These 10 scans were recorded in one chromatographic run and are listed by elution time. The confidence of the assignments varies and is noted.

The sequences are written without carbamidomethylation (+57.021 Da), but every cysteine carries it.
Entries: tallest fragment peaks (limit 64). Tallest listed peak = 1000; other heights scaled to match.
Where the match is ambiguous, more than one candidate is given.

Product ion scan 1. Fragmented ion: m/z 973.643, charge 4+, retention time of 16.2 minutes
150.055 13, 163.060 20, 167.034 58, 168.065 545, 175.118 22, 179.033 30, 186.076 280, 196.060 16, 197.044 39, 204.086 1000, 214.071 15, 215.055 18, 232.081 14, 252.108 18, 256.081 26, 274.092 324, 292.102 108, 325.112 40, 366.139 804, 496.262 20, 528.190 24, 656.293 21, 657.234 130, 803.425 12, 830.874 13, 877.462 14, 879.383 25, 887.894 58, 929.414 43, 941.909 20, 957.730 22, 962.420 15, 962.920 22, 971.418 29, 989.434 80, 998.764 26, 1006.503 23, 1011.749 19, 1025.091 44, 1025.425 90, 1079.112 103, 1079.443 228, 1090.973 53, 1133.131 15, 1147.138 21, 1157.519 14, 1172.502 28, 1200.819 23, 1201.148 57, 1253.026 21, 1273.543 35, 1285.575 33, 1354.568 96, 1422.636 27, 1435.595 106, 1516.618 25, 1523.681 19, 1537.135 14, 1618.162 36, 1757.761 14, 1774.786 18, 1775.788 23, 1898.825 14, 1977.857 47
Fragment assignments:
m/z 175.118: y1 +R
m/z 496.262: y4 +PSH
m/z 656.293: y5 +C
m/z 1157.519: y9
m/z 1285.575: y11 +GA
m/z 1422.636: y12 +H
m/z 1523.681: y13 +T
m/z 830.874: y14^2 +H
m/z 252.108: b2 +NH
m/z 168.065: ox HexNAc-2H2O
m/z 186.076: ox HexNAc-H2O
m/z 204.086: ox HexNAc
m/z 274.092: ox NeuAc-H2O
m/z 292.102: ox NeuAc
m/z 366.139: ox HexHexNAc
m/z 528.190: ox Hex2HexNAc
m/z 657.234: ox HexHexNAcNeuAc
m/z 887.894: Y0^2
m/z 989.434: Y1^2
m/z 1090.973: Y2^2
m/z 1253.026: Y4^2
m/z 1774.786: Y0
m/z 1977.857: Y1
m/z 1775.788: Y0 M+1
Peptide candidates:
- N(HexNAc5Hex5NeuAc1)HTHGACLVECPSHR [0.90]
Formula: C152H243N33O81S2; Calculated mass: 3890.5352 Da; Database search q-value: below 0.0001

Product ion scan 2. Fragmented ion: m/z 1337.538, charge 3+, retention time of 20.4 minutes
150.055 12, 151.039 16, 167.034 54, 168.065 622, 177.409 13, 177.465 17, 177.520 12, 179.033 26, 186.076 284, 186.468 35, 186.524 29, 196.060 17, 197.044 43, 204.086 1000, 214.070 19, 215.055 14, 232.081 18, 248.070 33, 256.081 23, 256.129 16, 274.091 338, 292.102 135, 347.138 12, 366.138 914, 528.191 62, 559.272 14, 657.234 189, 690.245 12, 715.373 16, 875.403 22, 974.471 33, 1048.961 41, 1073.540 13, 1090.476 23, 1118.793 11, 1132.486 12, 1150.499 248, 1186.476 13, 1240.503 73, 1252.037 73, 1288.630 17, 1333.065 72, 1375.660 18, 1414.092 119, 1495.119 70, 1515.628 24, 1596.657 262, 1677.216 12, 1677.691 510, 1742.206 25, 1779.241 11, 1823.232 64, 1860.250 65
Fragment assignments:
m/z 559.272: y5
m/z 715.373: y6 +R
m/z 875.403: y7 +C
m/z 974.471: y8 +V
m/z 1073.540: y9 +V
m/z 1288.630: y11 +SQ
m/z 1375.660: y12 +S
m/z 248.070: b2 +SC
m/z 347.138: b3 +V
m/z 168.065: ox HexNAc-2H2O
m/z 186.076: ox HexNAc-H2O
m/z 204.086: ox HexNAc
m/z 274.091: ox NeuAc-H2O
m/z 292.102: ox NeuAc
m/z 366.138: ox HexHexNAc
m/z 528.191: ox Hex2HexNAc
m/z 657.234: ox HexHexNAcNeuAc
m/z 1048.961: Y0^2
m/z 1150.499: Y1^2
m/z 1252.037: Y2^2
m/z 1333.065: Y3^2
m/z 1414.092: Y4^2
m/z 1495.119: Y5^2
Peptide candidates:
- SCVCTN(HexNAc4Hex5NeuAc1)SSQVVCRPEEGK [0.90]
Formula: C154H256N32O85S3; Calculated mass: 4009.5855 Da; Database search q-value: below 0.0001

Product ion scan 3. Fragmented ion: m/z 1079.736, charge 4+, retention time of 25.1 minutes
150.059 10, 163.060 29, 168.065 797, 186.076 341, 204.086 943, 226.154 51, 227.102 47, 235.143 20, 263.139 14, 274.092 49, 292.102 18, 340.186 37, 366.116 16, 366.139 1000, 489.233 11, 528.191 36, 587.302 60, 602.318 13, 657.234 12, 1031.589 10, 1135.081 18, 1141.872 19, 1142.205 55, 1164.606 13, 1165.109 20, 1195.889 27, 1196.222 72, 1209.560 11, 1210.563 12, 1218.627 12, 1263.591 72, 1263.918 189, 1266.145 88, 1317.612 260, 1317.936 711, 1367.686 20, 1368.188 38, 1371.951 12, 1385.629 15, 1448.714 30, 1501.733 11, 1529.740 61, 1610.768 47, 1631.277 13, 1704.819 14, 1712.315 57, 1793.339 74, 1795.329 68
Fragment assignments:
m/z 587.302: y5
m/z 1501.733: y14
m/z 263.139: b2 +VY
m/z 489.233: b4 +PE
m/z 602.318: b5 +L
m/z 235.143: a2
m/z 168.065: ox HexNAc-2H2O
m/z 186.076: ox HexNAc-H2O
m/z 204.086: ox HexNAc
m/z 366.139: ox HexHexNAc
m/z 528.191: ox Hex2HexNAc
m/z 1164.606: Y0^2
m/z 1266.145: Y1^2
m/z 1367.686: Y2^2
m/z 1448.714: Y3^2
m/z 1529.740: Y4^2
m/z 1610.768: Y5^2
m/z 226.154: PK internal
m/z 227.102: PE internal
m/z 340.186: PEL internal
m/z 1165.109: Y0^2 M+1
m/z 1368.188: Y2^2 M+1
Peptide candidates:
- VYPELPKPSISSNNSKPVEDK plus an N-glycan near 1988 Da; its composition is open [0.90]

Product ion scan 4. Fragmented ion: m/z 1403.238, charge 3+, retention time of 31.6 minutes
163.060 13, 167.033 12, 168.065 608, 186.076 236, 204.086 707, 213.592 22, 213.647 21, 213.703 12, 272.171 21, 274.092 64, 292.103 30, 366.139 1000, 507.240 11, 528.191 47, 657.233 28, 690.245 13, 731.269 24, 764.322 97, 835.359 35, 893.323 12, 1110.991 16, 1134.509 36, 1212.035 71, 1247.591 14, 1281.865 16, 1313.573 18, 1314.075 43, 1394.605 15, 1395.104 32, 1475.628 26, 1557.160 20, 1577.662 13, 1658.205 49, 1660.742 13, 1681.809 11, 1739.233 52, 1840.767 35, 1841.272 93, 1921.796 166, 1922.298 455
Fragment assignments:
m/z 507.240: y5
m/z 764.322: y7 +PC
m/z 835.359: y8 +A
m/z 1134.509: y11 +GEL
m/z 1247.591: y12 +L
m/z 1681.809: y16
m/z 292.103: b3-H2O
m/z 1840.767: b18-NH3
m/z 168.065: ox HexNAc-2H2O
m/z 186.076: ox HexNAc-H2O
m/z 204.086: ox HexNAc
m/z 366.139: ox HexHexNAc
m/z 528.191: ox Hex2HexNAc
m/z 1212.035: Y1^2
m/z 1313.573: Y2^2
m/z 1394.605: Y3^2
m/z 1475.628: Y4^2
m/z 1314.075: Y2^2 M+1
m/z 1395.104: Y3^2 M+1
Peptide candidates:
- GDHNDSYALLGELAPCGSTDK, glycosylated (about 1988 Da of glycan, composition uncertain) [0.90]

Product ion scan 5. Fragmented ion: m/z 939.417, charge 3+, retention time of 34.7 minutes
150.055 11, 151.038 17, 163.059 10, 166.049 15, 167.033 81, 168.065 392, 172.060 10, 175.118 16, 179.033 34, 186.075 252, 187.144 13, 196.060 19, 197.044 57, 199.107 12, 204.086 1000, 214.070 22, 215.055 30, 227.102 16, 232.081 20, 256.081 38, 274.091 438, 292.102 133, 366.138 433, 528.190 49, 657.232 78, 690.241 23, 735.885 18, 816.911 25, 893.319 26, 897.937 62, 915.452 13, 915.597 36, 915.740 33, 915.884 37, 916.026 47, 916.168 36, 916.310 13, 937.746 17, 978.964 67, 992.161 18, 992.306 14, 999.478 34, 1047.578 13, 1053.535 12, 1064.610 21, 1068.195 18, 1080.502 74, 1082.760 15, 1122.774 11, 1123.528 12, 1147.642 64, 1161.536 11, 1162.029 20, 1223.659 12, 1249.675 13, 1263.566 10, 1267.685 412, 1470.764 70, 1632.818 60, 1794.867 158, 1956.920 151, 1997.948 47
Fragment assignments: -
Peptide candidates: no confident match

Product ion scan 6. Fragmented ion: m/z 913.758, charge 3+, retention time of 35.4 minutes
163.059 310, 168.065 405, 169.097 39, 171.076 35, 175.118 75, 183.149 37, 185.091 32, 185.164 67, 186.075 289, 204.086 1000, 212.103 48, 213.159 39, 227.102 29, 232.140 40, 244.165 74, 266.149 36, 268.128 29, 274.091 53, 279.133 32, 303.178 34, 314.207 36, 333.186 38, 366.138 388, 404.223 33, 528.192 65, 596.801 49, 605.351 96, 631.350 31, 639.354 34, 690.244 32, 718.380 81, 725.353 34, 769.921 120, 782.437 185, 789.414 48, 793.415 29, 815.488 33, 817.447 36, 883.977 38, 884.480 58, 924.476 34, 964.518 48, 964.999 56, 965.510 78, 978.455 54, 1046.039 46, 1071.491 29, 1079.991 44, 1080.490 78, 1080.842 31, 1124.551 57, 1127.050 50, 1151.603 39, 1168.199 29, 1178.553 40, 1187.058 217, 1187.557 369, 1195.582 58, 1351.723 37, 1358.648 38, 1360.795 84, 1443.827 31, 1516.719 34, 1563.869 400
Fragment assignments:
m/z 175.118: y1 +R
m/z 213.159: b2 +VI
m/z 314.207: b3 +T
m/z 185.164: a2
m/z 168.065: ox HexNAc-2H2O
m/z 186.075: ox HexNAc-H2O
m/z 204.086: ox HexNAc
m/z 366.138: ox HexHexNAc
m/z 528.192: ox Hex2HexNAc
m/z 782.437: Y1^2
m/z 883.977: Y2^2
m/z 964.999: Y3^2
m/z 1046.039: Y4^2
m/z 1127.050: Y5^2
m/z 1360.795: Y0
m/z 1563.869: Y1
m/z 884.480: Y2^2 M+1
Peptide candidates:
- VITVQVANFTLR plus an N-glycan near 1378 Da; its composition is open [0.90]

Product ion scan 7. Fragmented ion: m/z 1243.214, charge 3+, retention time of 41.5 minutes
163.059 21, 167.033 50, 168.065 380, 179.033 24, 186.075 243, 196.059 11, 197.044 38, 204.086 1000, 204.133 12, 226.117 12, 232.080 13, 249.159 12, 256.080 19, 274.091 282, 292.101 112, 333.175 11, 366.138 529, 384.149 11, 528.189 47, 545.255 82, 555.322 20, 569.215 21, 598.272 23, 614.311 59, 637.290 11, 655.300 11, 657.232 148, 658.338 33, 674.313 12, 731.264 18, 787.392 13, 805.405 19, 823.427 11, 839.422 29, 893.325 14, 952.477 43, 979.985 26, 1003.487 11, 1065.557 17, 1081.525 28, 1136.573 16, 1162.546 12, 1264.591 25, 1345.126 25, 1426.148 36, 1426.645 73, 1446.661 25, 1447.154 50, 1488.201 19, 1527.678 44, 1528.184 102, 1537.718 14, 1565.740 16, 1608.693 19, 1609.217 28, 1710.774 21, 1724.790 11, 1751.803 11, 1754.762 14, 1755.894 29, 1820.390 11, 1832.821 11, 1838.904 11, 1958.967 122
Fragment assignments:
m/z 204.133: y2 +GK
m/z 333.175: y3 +E
m/z 545.255: y5 +PD
m/z 658.338: y6 +L
m/z 805.405: y7 +F
m/z 952.477: y8 +F
m/z 1065.557: y9 +I
m/z 674.313: b7-NH3
m/z 787.392: b8-NH3
m/z 1081.525: b10-NH3
m/z 249.159: a2
m/z 168.065: ox HexNAc-2H2O
m/z 186.075: ox HexNAc-H2O
m/z 204.086: ox HexNAc
m/z 366.138: ox HexHexNAc
m/z 528.189: ox Hex2HexNAc
m/z 979.985: Y1^2
m/z 1162.546: Y3^2
m/z 1755.894: Y0
m/z 1958.967: Y1
Peptide candidates:
- YLGNATAIFFLPDEGK carrying about 1972 Da of N-glycan of unsettled composition [0.90]

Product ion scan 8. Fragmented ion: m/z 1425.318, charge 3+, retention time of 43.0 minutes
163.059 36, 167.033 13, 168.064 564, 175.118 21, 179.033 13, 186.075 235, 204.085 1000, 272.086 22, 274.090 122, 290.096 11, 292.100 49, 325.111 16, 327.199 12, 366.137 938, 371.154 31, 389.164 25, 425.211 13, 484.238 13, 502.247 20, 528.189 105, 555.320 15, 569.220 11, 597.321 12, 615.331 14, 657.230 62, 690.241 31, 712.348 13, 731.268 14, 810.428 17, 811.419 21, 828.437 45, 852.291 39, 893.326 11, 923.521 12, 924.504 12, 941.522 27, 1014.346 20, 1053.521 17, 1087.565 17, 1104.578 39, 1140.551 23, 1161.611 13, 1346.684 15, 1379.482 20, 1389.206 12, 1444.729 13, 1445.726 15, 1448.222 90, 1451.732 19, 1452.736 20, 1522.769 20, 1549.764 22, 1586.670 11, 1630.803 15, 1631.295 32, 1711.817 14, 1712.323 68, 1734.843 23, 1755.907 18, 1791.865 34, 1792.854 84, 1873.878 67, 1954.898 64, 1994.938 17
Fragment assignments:
m/z 175.118: y1 +R
m/z 425.211: y3 +SY
m/z 290.096: b3 +SDS
m/z 389.164: b4 +V
m/z 502.247: b5 +I
m/z 615.331: b6 +L
m/z 828.437: b8 +NV
m/z 941.522: b9 +L
m/z 1104.578: b10 +Y
m/z 1161.611: b11 +G
m/z 1444.729: b14 +PDA
m/z 1755.907: b17 +PTI
m/z 272.086: b3-H2O
m/z 371.154: b4-H2O
m/z 484.238: b5-H2O
m/z 597.321: b6-H2O
m/z 712.348: b7-NH3
m/z 810.428: b8-H2O
m/z 811.419: b8-NH3
m/z 923.521: b9-H2O
m/z 924.504: b9-NH3
m/z 1087.565: b10-NH3
m/z 168.064: ox HexNAc-2H2O
m/z 186.075: ox HexNAc-H2O
m/z 204.085: ox HexNAc
m/z 366.137: ox HexHexNAc
m/z 528.189: ox Hex2HexNAc
m/z 1346.684: Y0^2
m/z 1448.222: Y1^2
m/z 1549.764: Y2^2
m/z 1630.803: Y3^2
m/z 1711.817: Y4^2
m/z 1792.854: Y5^2
m/z 327.199: LNV internal
m/z 1445.726: b14 M+1
m/z 1631.295: Y3^2 M+1
Peptide candidates:
- SDSVILNVLYGPDAPTISPLNTSYR, glycosylated (about 1582 Da of glycan, composition uncertain) [0.90]

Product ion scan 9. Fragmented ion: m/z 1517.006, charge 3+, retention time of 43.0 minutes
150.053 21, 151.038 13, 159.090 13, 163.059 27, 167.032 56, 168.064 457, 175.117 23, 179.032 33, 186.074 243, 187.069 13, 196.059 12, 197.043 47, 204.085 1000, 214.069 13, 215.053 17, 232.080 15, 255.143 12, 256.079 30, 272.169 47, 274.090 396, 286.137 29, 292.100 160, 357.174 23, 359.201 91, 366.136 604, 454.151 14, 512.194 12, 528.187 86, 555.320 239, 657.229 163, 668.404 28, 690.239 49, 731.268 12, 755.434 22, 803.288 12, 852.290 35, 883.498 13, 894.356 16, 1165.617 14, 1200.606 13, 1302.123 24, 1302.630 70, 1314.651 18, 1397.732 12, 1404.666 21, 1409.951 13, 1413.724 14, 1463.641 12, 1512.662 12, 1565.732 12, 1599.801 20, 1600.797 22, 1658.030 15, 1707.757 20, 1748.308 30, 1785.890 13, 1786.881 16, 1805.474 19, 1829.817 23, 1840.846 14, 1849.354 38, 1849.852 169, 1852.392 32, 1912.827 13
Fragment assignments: -
Peptide candidates: unidentified

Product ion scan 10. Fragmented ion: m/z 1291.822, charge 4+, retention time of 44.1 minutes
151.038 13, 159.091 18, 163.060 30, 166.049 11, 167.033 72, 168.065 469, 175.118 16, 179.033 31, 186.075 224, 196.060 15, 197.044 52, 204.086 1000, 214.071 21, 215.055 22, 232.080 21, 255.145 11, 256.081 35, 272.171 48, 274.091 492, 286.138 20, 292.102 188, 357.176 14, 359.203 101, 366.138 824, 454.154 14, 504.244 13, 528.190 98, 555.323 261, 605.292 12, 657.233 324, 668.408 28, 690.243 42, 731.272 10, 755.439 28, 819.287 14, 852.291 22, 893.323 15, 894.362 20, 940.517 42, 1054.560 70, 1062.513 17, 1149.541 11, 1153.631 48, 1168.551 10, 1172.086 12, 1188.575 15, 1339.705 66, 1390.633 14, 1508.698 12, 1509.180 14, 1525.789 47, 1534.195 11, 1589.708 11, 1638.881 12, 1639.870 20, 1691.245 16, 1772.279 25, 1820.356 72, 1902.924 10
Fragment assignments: -
Peptide candidates: no peptide assigned

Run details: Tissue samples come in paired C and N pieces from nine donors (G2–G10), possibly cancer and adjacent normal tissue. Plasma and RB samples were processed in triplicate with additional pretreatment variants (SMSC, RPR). The proteins had been digested by trypsin. Fragmentation mode: HCD.